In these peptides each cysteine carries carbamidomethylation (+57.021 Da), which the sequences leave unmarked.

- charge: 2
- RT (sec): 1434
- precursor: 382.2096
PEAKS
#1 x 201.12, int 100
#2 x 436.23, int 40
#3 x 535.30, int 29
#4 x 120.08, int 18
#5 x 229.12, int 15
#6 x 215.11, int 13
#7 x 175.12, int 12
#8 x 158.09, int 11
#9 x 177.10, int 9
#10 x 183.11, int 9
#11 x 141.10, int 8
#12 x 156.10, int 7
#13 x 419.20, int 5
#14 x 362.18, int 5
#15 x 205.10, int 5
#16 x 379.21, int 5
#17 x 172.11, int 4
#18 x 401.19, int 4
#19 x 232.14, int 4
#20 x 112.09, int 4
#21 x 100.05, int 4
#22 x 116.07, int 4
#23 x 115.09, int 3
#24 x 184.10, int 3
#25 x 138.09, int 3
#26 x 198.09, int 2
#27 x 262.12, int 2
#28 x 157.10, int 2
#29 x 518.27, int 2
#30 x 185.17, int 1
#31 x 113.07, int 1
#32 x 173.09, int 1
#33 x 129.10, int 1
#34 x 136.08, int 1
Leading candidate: DLVGFGR
Estimated probability: 0.98
Not ruled out: none close
Matched intensity: 84% | Measured neutral mass: 762.405 Da
Explained peaks: immonium R-17 (112.09) | immonium F (120.08) | internal VG-28 (129.10) | internal VG (157.10) | y1-17 (158.09) | y1 (175.12) | internal GF-28 (177.10) | a2 (201.12) | internal GF (205.10) | y2-17 (215.11) | b2 (229.12) | y2 (232.14) | internal GFG (262.12) | y3-17 (362.18) | y3 (379.21) | y4-17 (419.20) | y4 (436.23) | y5-17 (518.27) | y5 (535.30)

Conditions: For digestion, trypsin was used. These spectra were measured on Q Exactive.